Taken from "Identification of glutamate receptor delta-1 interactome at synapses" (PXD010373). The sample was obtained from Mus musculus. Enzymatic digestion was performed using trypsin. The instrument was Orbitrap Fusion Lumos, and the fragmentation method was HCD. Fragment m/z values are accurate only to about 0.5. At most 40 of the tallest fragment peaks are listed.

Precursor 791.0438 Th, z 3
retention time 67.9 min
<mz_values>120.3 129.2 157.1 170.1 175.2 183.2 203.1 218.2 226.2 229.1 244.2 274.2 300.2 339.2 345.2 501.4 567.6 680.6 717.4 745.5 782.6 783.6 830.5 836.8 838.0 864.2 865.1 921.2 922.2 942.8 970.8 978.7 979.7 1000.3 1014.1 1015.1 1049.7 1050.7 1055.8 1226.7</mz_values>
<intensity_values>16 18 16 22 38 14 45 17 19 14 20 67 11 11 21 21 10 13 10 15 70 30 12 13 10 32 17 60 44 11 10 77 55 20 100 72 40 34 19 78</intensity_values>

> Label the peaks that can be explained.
{"175.2": "y(1) +R", "501.4": "y(4) +GIR", "745.5": "y(6) +ED", "567.6": "y(10)^2", "680.6": "y(12)^2 +LL", "782.6": "y(14)^2 +GF", "864.2": "y(15)^2 +Y", "921.2": "y(16)^2 +N", "978.7": "y(17)^2 +D", "1014.1": "y(18)^2 +A", "1049.7": "y(19)^2 +A", "203.1": "b(2) +SD", "274.2": "b(3) +A", "345.2": "b(4) +A", "120.3": "Imm-F"}

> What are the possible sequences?
SDAAADNYGFLLSSVDEDGIRR, probability 99%

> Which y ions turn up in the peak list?
y1, y4, y6, y10, y12, y14, y15, y16, y17, y18 and y19.

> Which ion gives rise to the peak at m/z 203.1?
Identity of m/z 203.1: b(2) - the first 2 residues (SD), charge 1+.